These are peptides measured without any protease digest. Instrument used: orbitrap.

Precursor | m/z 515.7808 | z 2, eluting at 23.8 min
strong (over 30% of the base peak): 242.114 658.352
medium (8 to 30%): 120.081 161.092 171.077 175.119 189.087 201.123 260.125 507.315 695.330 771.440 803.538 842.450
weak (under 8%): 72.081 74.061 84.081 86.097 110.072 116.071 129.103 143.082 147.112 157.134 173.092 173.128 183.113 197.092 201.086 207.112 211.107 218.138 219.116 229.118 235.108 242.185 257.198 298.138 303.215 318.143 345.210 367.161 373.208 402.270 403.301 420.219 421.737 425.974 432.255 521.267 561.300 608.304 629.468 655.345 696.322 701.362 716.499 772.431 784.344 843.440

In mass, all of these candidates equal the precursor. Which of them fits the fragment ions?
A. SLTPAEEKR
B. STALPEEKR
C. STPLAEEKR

Candidate B. Ion matches (b and y): 5 for A, 10 for B and 7 for C.

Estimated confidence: 0.99
Fragment matches: 74.06 [imm T], 84.08 [imm K-NH3], 86.10 [imm L/I], 161.09 [a2], 171.08 [b2-H2O], 173.09 [internal-TA], 175.12 [y1], 189.09 [b2], 242.11 [b3-H2O], 260.13 [b3], 303.22 [y2], 373.21 [b4], 421.74 [y7²⁺], 432.26 [y3], 561.30 [y4], 658.35 [y5], 771.44 [y6]
Likely interfering peptide: EVSSIIKKK/2 at m/z 516.33, with 147.11 [y1], 229.12 [b2], 403.30 [y3], 629.47 [y5], 716.50 [y6], 803.54 [y7]